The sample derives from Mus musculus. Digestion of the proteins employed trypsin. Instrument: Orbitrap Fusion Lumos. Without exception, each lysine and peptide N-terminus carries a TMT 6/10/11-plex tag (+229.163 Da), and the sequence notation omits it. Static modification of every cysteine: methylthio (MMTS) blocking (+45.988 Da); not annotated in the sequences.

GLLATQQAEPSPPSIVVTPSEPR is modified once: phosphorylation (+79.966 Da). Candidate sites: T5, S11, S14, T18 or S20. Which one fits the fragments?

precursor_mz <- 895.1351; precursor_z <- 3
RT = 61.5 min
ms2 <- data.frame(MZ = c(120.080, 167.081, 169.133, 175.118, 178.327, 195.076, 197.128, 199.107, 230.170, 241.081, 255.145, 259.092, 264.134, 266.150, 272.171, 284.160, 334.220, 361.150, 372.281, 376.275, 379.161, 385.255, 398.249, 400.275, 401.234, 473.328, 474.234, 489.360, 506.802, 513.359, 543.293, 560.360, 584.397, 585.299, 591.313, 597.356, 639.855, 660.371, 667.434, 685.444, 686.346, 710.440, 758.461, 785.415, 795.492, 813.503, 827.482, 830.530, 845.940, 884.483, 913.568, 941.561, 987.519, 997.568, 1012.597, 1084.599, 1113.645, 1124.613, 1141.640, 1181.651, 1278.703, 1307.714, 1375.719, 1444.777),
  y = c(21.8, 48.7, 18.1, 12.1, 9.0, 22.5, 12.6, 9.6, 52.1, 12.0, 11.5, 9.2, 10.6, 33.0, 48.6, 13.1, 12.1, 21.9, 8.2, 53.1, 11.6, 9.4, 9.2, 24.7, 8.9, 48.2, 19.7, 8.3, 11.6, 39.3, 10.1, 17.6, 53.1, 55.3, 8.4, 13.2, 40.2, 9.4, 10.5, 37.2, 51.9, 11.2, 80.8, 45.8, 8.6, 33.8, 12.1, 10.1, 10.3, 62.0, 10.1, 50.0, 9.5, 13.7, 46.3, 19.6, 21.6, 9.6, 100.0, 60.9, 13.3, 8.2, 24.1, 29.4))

The modified site is S11, giving GLLATQQAEPS[Phospho]PPSIVVTPSEPR. The assignment to S11 agrees with y12²⁺ at 639.855, y10 at 1084.599 and y11 at 1181.651, while the assignment to S14 does not. The ions b7 at 941.561, b8 at 1012.597 and b9 at 1141.640 fit S11 and not T5. On the basis of y6 at 686.346, y8 at 884.483 and y11 at 1181.651, the site that fits is S11, not T18.

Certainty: 99%
Peak annotations:
  175.118 y1
  199.107 int TP
  230.170 whole tag
  255.145 y2-NH3
  272.171 y2
  372.281 a2
  400.275 b2
  513.359 b3
  584.397 b4
  585.299 y5
  597.356 int PSIVVT
  639.855 y12²⁺
  667.434 b5-H2O
  685.444 b5
  686.346 y6
  785.415 y7
  795.492 b6-H2O
  813.503 b6
  884.483 y8
  913.568 a7
  941.561 b7
  997.568 y9
  1012.597 b8
  1084.599 y10
  1113.645 a9
  1124.613 b9-NH3
  1141.640 b9
  1181.651 y11
  1278.703 y12
  1307.714 b11-H3PO4
  1444.777 y14-H3PO4